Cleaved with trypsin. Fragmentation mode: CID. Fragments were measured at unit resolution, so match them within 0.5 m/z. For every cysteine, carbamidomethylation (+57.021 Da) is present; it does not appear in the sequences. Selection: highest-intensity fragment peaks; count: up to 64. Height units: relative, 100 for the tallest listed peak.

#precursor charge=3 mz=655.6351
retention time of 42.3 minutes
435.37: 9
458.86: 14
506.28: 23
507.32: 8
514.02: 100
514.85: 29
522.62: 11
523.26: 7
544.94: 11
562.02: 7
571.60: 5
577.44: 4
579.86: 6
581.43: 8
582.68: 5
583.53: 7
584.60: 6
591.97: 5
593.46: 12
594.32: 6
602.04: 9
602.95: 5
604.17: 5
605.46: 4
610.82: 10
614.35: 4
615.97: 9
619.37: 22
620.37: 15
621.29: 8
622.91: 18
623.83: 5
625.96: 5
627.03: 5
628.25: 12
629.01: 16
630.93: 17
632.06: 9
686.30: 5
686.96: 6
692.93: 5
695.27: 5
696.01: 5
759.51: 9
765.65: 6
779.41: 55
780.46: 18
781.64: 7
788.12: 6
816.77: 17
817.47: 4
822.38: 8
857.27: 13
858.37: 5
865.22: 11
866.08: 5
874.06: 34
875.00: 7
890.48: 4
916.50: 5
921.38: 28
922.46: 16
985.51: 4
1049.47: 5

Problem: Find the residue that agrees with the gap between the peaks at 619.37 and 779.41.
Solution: The separation is 160.04, consistent with cysteine (C) with carbamidomethylation at residue mass 160.03.

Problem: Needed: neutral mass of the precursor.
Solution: In daltons, 1963.883, from (m/z − 1.00728) × 3.

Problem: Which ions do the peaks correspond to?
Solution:
y6	779.41
y14++	874.06
b8	921.38
y4	506.28
y5	619.37
y6 13C	780.46
y13++	816.77
y10++	630.93
b8 13C	922.46
y7++	458.86
y8++	522.62
y13+++	544.94
y3	435.37
y12++	759.51
b14++	822.38
y4 13C	507.32
b9	1049.47
y7	916.50

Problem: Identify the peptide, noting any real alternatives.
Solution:
1) AM(ox)DNKETDQHCLALFR, very strong

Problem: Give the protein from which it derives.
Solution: Palmitoyl thioesterase CPT1C (Cpt1c, Q8BGD5, Mus musculus), residues 614 to 629.

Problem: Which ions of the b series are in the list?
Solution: b8, b9 and b14.

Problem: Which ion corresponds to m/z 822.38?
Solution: The peak at m/z 822.38 comes from b14++, that is, the first 14 residues (AMDNKETDQHCLAL), charge 2+.